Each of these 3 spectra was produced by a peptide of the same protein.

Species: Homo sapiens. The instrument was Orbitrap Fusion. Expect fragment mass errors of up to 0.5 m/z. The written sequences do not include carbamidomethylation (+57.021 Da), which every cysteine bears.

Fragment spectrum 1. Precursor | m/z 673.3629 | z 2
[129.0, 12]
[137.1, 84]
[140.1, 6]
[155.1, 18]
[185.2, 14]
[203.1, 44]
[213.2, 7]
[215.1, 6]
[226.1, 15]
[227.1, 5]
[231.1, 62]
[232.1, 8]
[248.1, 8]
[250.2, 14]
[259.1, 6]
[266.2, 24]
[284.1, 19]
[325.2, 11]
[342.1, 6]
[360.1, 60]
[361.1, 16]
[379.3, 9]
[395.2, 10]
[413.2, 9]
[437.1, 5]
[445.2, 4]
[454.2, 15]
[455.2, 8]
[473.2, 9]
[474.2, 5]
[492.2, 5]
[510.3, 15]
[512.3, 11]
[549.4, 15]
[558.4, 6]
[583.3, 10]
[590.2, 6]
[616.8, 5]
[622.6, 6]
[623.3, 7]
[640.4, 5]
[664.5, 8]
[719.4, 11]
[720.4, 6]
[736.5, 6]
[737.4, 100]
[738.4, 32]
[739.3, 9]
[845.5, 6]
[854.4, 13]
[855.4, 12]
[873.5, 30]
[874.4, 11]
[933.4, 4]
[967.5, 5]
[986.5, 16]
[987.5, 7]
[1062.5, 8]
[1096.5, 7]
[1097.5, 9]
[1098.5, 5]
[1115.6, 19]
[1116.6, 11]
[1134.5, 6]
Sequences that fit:
1) TEELK[Label:13C(6)15N(2)]PQVEEK[Label:13C(6)15N(2)] [99%]
Explained peaks: 737.4: y6, 137.1: y1-H2O, 231.1: b2, 360.1: b3, 203.1: a2, 738.4: y6 isotope, 873.5: y7, 266.2: y2-H2O, 1115.6: y9, 284.1: y2, 155.1: y1, 361.1: b3 isotope, 986.5: y8, 549.4: y9-H2O^2+, 512.3: y4, 874.4: y7 isotope, 1116.6: y9 isotope, 719.4: y6-H2O, 395.2: y3-H2O, 1097.5: y9-H2O, 473.2: b4, 413.2: y3, 664.5: precursor-H2O^2+, 1062.5: b9, 623.3: y5-NH3, 213.2: b2-H2O, 987.5: y8 isotope, 558.4: y9^2+, 342.1: b3-H2O, 640.4: y5, 437.1: y7^2+, 933.4: b8, 445.2: a4

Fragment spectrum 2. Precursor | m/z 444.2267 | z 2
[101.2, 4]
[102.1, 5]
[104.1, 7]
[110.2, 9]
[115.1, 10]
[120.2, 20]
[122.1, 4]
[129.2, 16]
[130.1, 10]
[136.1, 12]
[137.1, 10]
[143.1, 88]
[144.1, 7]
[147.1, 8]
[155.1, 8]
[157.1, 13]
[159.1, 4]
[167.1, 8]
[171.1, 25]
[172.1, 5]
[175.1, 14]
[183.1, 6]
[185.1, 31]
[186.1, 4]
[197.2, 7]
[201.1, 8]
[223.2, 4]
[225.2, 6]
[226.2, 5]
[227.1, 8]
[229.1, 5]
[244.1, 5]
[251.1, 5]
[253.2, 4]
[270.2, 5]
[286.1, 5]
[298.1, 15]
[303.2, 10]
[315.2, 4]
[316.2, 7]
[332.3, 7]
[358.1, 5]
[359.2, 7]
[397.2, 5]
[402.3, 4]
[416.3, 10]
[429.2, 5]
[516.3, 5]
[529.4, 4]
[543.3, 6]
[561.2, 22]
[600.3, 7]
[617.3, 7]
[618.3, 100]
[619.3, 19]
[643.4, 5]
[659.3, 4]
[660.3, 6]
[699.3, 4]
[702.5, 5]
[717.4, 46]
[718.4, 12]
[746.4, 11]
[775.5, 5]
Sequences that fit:
1) GIVGGGMMR[Label:13C(6)15N(4)] [99%]
Explained peaks: 618.3: y6, 143.1: a2, 717.4: y7, 185.1: y1, 171.1: b2, 561.2: y5, 619.3: y6 isotope, 298.1: y2-H2O, 718.4: y7 isotope, 167.1: y1-H2O, 104.1: Imm-M, 316.2: y2, 359.2: y7^2+, 429.2: y3-H2O, 270.2: b3

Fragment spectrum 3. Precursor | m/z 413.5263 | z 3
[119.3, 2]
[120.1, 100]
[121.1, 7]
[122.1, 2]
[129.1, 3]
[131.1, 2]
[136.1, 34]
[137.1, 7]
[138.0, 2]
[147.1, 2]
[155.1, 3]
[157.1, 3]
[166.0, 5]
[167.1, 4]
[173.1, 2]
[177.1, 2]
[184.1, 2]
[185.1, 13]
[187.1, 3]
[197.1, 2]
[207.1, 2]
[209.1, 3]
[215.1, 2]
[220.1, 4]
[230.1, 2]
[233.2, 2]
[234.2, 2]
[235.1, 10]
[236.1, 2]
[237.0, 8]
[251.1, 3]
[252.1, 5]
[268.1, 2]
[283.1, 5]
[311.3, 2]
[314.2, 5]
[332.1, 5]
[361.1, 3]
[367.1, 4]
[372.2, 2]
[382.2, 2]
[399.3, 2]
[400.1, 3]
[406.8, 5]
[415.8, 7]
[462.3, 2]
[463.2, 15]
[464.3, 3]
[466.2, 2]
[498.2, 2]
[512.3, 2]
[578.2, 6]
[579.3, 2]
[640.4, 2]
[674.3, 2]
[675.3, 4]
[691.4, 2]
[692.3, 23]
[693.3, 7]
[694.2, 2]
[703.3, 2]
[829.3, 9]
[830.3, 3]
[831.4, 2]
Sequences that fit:
1) FYVHNDMFR[Label:13C(6)15N(4)] [99%]
Explained peaks: 120.1: Imm-F, 136.1: Imm-Y, 692.3: y5, 463.2: y3, 185.1: y1, 829.3: y6, 693.3: y5 isotope, 578.2: y4, 283.1: a2, 332.1: y2, 675.3: y5-NH3, 830.3: y6 isotope, 464.3: y3 isotope, 579.3: y4 isotope

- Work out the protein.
  Ras GTPase-activating protein-binding protein 2 (G3BP2, Q9UN86).

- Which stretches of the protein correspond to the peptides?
  FYVHNDMFR (124-132), TEELKPQVEEK (206-216), GIVGGGMMR (439-447).

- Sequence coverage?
  Of 482 residues, they cover 29 (6%).